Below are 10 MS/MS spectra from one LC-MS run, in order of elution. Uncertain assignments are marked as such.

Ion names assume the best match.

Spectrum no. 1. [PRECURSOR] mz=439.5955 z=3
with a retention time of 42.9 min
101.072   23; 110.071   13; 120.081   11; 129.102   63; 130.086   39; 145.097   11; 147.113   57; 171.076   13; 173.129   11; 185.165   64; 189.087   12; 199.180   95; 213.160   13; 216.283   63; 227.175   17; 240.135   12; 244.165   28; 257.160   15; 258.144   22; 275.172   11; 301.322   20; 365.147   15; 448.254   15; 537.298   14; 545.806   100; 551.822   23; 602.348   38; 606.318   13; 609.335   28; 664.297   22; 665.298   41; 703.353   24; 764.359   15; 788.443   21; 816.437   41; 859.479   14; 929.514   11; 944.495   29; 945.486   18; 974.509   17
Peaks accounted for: y(1) = 147.11, y(2) = 275.17, y(9)^2+ = 545.81, y(10)^2+ = 602.35, b(2) = 227.18, y(1)-H2O = 129.10, y(1)-NH3 = 130.09, y(2)-H2O = 257.16, y(2)-NH3 = 258.14, y(9)-NH3^2+ = 537.30, a(2) = 199.18, imm(Q) = 101.07
Ranking:
#1 IISTQRVMLQK	almost certain, 99%
Formula: C57H105N17O16S; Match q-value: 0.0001; Precursor neutral mass: 1315.765 Da

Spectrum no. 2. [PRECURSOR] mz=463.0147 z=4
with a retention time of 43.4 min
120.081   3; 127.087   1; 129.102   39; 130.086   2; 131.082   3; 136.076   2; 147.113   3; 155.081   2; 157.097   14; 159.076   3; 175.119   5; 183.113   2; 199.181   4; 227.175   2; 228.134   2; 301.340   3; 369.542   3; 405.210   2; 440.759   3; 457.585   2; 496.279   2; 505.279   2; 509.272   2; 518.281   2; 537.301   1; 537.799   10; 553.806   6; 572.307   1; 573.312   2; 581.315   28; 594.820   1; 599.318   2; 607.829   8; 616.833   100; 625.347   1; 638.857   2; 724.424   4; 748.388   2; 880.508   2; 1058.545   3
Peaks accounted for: y(1) = 147.11, y(6) = 724.42, y(8) = 880.51, y(8)^2+ = 440.76, y(9)^2+ = 505.28, y(10)^2+ = 553.81, y(10)^3+ = 369.54, y(12)^2+ = 638.86, b(2) = 227.18, y(1)-H2O = 129.10, y(1)-NH3 = 130.09, y(9)-H2O^2+ = 496.28, y(11)-H2O^2+ = 573.31, a(2) = 199.18
Ranking:
#1 ILSASTIGPEGVHQRGVK	highly likely, 90%
Formula: C80H137N25O25; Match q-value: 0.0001; Precursor neutral mass: 1848.030 Da

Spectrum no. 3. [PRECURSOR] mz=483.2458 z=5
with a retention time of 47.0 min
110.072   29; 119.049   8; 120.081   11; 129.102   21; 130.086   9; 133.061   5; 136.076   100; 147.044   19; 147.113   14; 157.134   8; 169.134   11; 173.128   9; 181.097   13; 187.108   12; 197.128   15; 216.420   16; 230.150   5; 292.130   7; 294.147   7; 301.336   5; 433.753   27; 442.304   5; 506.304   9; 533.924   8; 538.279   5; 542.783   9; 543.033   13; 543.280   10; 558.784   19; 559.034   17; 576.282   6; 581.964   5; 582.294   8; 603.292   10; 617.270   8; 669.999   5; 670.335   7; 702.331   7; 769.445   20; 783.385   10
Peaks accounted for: y(1) = 147.11, y(2) = 294.15, y(4) = 506.30, y(17)^3+ = 670.00, b(2) = 292.13, b(15)^3+ = 603.29, y(1)-H2O = 129.10, y(1)-NH3 = 130.09, y(2)-CH4SO = 230.15, y(4)-CH4SO = 442.30, b(13)-H2O^2+ = 783.39, imm(H) = 110.07, imm(Y) = 136.08, y(17)^3+ iso1 = 670.34
Ranking:
#1 YQLSIHEREDSPQSHVLVM(ox)K	highly likely, 90%
Formula: C104H166N30O34S; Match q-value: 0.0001; Precursor neutral mass: 2411.193 Da

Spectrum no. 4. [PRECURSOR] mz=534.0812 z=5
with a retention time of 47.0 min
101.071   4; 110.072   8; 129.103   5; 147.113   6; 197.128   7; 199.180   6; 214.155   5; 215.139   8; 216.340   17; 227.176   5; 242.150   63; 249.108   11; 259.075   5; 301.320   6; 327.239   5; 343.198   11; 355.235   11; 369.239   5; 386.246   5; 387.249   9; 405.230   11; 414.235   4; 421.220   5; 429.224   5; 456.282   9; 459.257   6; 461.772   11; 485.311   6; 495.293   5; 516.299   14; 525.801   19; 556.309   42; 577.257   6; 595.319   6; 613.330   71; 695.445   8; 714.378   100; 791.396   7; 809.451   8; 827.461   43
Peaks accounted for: y(1) = 147.11, y(4) = 485.31, y(6) = 695.45, b(4) = 429.22, y(1)-H2O = 129.10, imm(Q) = 101.07, imm(H) = 110.07
Ranking:
#1 RSQGSSQFRSQGSQAELHPLPQLK	about even, 60%
Precursor neutral mass: 2665.370 Da
Probable co-eluting peptide: GAILTGPPGTGK/2 at m/z 534.81, with b(3) = 242.15, b(4) = 355.24, b(5) = 456.28, y(5) = 459.26, y(6) = 556.31, y(7) = 613.33, y(8) = 714.38, y(9) = 827.46

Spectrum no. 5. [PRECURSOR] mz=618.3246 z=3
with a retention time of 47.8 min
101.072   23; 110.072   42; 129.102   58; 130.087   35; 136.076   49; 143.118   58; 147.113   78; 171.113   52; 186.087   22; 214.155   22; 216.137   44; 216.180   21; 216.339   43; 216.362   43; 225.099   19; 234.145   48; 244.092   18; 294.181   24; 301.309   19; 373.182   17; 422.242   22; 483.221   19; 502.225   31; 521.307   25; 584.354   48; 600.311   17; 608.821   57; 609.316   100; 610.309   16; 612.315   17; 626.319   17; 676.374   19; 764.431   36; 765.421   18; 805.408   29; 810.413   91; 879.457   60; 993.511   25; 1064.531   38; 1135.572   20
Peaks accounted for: y(1) = 147.11, y(2) = 234.15, y(12)^2+ = 676.37, b(3) = 373.18, b(4) = 502.23, b(14)^2+ = 810.41, y(1)-H2O = 129.10, y(1)-NH3 = 130.09, y(2)-H2O = 216.14, p-H2O^3+ = 612.32
Ranking:
#1 RTDEPPPRPLPFTDSK	highly likely, 90%
Formula: C82H129N23O26; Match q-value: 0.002; Precursor neutral mass: 1851.952 Da
Probable co-eluting peptide: VAGQDGSVVQFK/2 at m/z 617.83, with b(2) = 171.11, y(2) = 294.18, y(3) = 422.24, y(4) = 521.31, y(7) = 764.43, y(8) = 879.46, y(10) = 1064.53, y(11) = 1135.57

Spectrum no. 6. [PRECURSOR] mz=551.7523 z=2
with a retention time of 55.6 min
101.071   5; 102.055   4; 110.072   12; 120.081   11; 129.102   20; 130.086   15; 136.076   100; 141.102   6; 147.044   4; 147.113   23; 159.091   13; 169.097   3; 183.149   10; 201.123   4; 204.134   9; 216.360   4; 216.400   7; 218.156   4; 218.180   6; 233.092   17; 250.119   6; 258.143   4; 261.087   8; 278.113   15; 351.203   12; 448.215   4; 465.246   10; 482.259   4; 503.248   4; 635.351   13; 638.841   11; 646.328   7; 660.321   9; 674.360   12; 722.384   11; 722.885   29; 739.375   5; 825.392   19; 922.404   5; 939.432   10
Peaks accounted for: y(1) = 147.11, y(2) = 204.13, y(3) = 351.20, y(4) = 465.25, y(6) = 635.35, y(7) = 722.38, y(8) = 825.39, y(9) = 939.43, b(2) = 278.11, y(1)-H2O = 129.10, y(1)-NH3 = 130.09, y(4)-NH3 = 448.22, y(9)-NH3 = 922.40, b(2)-NH3 = 261.09, a(2) = 250.12, internal SGL = 258.14, imm(F) = 120.08, imm(Y) = 136.08
Ranking:
#1 YNCSGLNFGK	almost certain, 99%
Formula: C48H71N13O15S; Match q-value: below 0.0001; Precursor neutral mass: 1101.490 Da

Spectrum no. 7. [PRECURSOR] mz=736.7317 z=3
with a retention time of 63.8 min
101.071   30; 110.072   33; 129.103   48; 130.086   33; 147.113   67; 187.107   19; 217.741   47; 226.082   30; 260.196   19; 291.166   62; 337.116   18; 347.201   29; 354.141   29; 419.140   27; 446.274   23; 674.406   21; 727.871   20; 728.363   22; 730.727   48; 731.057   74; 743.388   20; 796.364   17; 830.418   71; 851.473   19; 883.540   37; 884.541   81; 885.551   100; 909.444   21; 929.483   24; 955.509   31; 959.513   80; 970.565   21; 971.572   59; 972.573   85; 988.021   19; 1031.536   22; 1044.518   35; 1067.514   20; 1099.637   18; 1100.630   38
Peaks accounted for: y(1) = 147.11, y(3) = 291.17, b(16)^2+ = 851.47, b(18)^2+ = 959.51, b(19)^2+ = 988.02, b(20)^2+ = 1031.54, y(1)-H2O = 129.10, y(1)-NH3 = 130.09, p-H2O^3+ = 730.73, p-NH3^3+ = 731.06
Ranking:
#1 SLARRVYATILNAGTNTDGSK	about even, 60%
Precursor neutral mass: 2207.173 Da
Probable co-eluting peptide: ENQQSPINIVTAR/2 at m/z 735.39, with y(3) = 347.20, y(4) = 446.27, y(8) = 883.54, y(9) = 970.57

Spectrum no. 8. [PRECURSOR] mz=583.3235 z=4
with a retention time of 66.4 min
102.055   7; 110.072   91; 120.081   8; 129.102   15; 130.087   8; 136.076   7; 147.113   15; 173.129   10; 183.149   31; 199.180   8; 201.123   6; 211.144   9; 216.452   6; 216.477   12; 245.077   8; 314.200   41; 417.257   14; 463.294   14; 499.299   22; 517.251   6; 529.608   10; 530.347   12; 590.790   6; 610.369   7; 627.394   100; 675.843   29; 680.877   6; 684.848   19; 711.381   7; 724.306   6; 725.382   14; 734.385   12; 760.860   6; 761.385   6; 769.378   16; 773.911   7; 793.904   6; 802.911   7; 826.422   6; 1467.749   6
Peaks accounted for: y(1) = 147.11, y(4) = 417.26, y(6) = 627.39, y(6)^2+ = 314.20, b(2) = 245.08, b(12)^2+ = 684.85, b(13) = 1467.75, b(13)^2+ = 734.39, b(14)^2+ = 802.91, y(1)-H2O = 129.10, y(1)-NH3 = 130.09, y(6)-NH3 = 610.37, b(9)-H2O^2+ = 517.25, b(10)-H2O^2+ = 590.79, b(12)-H2O^2+ = 675.84, b(13)-H2O^2+ = 725.38, b(14)-H2O^2+ = 793.90, a(1) = 102.06, internal PL-CO = 183.15, internal PL = 211.14, imm(H) = 110.07, imm(F) = 120.08
Ranking:
#1 EDLEGHRTLFIGVHVPLGGRK	highly likely, 90%
Formula: C104H168N32O29; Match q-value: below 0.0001; Precursor neutral mass: 2329.265 Da

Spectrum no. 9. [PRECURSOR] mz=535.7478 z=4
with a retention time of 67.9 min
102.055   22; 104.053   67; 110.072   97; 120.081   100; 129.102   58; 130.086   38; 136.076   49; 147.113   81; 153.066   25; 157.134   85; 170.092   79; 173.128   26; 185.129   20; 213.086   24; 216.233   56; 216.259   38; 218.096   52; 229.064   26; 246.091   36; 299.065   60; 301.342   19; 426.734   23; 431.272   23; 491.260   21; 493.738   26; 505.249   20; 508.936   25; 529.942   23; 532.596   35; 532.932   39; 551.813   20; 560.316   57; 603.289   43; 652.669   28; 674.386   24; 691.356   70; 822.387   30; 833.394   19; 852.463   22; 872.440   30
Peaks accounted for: y(1) = 147.11, y(3) = 431.27, y(4) = 560.32, y(5) = 691.36, y(6) = 822.39, y(12)^3+ = 532.60, y(14)^3+ = 603.29, b(2) = 246.09, y(1)-H2O = 129.10, y(1)-NH3 = 130.09, b(2)-NH3 = 229.06, a(2) = 218.10, internal PD = 213.09, imm(E) = 102.06, imm(M) = 104.05, imm(F) = 120.08, y(12)^3+ iso1 = 532.93
Ranking:
#1 NMSPDLRQDFNMMEQRK	almost certain, 99%
Formula: C87H142N28O29S3; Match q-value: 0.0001; Precursor neutral mass: 2138.962 Da

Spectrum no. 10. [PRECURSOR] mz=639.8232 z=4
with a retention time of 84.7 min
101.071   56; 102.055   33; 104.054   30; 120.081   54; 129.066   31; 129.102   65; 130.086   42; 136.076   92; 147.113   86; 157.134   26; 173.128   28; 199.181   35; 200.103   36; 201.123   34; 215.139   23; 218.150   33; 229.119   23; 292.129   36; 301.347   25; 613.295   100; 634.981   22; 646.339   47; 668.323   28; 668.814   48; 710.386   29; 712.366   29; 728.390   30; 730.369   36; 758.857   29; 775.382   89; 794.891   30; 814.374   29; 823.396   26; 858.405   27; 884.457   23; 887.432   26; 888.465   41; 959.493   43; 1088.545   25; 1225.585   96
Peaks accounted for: y(1) = 147.11, y(2) = 218.15, y(7) = 884.46, y(10) = 1225.59, y(10)^2+ = 613.30, y(12)^2+ = 758.86, y(14)^2+ = 858.41, b(2) = 129.07, b(8) = 728.39, y(1)-H2O = 129.10, y(1)-NH3 = 130.09, y(2)-NH3 = 201.12, y(11)-H2O^2+ = 668.32, y(11)-NH3^2+ = 668.81, y(13)-NH3^2+ = 814.37, b(8)-H2O = 710.39, a(2) = 101.07, internal AQ = 200.10, internal TI = 215.14, internal QY = 292.13, imm(E) = 102.06, imm(F) = 120.08, imm(Y) = 136.08
Ranking:
#1 GAGQTVTIIAQYQPEDYARFEAK	highly likely, 90%
Formula: C114H174N30O37; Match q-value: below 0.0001; Precursor neutral mass: 2555.264 Da
Probable co-eluting peptide: QTLQSATVEAIEADEAIK/3 at m/z 639.66, with y(6) = 646.34, b(7) = 730.37, y(7) = 775.38, y(8) = 888.47, y(10) = 1088.55

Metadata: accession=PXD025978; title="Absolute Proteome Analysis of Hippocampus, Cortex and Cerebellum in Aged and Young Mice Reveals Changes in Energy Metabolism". Source species: Mus musculus. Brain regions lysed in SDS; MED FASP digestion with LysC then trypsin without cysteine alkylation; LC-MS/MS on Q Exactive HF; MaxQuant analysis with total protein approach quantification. Conditions of this sample: strain: C57BL/10J; extract: SDS lysate, MED FASP LysC and trypsin digest. For digestion, trypsin was used. Spectra were recorded on Q Exactive HF using HCD fragmentation.